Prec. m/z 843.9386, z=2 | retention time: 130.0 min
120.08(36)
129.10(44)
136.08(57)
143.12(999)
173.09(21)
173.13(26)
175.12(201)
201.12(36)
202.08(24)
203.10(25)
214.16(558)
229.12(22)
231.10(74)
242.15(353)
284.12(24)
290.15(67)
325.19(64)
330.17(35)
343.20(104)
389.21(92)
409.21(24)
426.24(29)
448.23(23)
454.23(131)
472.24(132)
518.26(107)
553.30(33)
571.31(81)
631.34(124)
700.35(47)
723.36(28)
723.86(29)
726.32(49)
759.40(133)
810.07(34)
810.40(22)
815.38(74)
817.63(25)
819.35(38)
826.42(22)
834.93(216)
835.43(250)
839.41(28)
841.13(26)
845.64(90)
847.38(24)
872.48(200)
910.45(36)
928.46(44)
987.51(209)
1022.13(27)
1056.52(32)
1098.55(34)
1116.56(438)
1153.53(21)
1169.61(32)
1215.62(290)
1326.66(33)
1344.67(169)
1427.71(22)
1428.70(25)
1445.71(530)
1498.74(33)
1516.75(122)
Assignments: 175.12 [y1] | 290.15 [y2] | 389.21 [y3] | 518.26 [y4] | 631.34 [y5] | 759.40 [y6] | 872.48 [y7] | 987.51 [y8] | 1116.56 [y9] | 1215.62 [y10] | 1344.67 [y11] | 1445.71 [y12] | 723.36 [y12²⁺] | 1516.75 [y13] | 242.15 [b2] | 343.20 [b3] | 472.24 [b4] | 571.31 [b5] | 700.35 [b6] | 815.38 [b7] | 928.46 [b8] | 1056.52 [b9] | 1169.61 [b10] | 1098.55 [y9-H2O] | 1326.66 [y11-H2O] | 1427.71 [y12-H2O] | 1498.74 [y13-H2O] | 325.19 [b3-H2O] | 454.23 [b4-H2O] | 553.30 [b5-H2O] | 910.45 [b8-H2O] | 143.12 [a1] | 214.16 [a2] | 834.93 [p-H2O²⁺] | 173.09 [internal AT] | 201.12 [internal EV-CO] | 203.10 [internal TE-CO] | 229.12 [internal EV] | 231.10 [internal TE] | 330.17 [internal TEV] | 723.86 [y12²⁺ isotope] | 835.43 [p-H2O²⁺ isotope] | 1428.70 [y12-H2O isotope]
Leading candidate: (cam)-LATEVEDLQLEVDR
ID confidence: 60%
Observed mass: 1685.863 Da

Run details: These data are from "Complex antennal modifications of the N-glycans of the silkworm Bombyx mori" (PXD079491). In terms of species, the sample is from Bombyx mori. Recorded for this sample: extract: HILIC glycopeptide enrichment, trypsin in-solution digest. The proteins underwent trypsin digestion. Instrument = Q Exactive HF; fragmentation = HCD.